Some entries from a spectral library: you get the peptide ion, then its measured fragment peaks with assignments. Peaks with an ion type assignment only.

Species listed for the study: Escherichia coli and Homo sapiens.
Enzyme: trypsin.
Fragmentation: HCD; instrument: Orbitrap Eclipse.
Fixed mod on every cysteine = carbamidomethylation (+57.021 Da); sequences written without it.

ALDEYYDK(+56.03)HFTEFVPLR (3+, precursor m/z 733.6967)
136.0755  397 "imm(Y)",
157.1334  999 "a2",
175.1188  475 "y1",
185.1282  342 "b2",
300.1554  337 "b3",
385.2557  661 "y3",
631.3930  233 "y5",
665.3701  228 "y10++",
804.4130  344 "y12++",
861.4828  399 "y7",
885.9455  306 "y13++",
886.4458  418 "y13++ iso1",
1007.9802  562 "y15++",
1145.6072  444 "y9"
Probability: 0.90